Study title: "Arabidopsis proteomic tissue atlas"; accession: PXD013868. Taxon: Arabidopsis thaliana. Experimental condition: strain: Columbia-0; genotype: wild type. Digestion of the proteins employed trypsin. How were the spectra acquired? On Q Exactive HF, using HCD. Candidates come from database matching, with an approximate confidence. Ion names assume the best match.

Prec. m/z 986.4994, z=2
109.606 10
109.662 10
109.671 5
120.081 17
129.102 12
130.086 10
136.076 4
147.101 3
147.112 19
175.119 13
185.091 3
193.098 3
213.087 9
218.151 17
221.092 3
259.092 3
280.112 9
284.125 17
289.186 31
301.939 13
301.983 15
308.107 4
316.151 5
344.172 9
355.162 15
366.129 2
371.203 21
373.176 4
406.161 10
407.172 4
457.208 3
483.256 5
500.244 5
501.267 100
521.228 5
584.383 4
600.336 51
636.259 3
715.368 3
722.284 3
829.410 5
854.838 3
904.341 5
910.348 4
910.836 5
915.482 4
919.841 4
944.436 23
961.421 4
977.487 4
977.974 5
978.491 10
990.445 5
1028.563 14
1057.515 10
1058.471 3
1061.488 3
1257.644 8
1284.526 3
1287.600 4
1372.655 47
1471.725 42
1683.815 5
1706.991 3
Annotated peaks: 147.11 y1, 218.15 y2, 289.19 y3, 501.27 y5, 600.34 y6, 715.37 y7, 915.48 y9, 1028.56 y10, 371.20 b3, 500.24 b4, 829.41 b7, 944.44 b8, 1057.52 b9, 1257.64 b11, 1372.66 b12, 1471.73 b13, 1683.82 b15, 129.10 y1-H2O, 130.09 y1-NH3, 483.26 y5-H2O, 977.49 precursor-H2O++, 977.97 precursor-NH3++, 185.09 internal PD-CO, 213.09 internal PD, 284.13 internal PDA, 316.15 internal DLS, 355.16 internal PDAA
Potential peptides:
#1 RVDESLEDLSLDVPDAAK	99%
Chemical formula: C83H138N22O33; Intensity explained: 70%; Bond coverage: 11 of 17; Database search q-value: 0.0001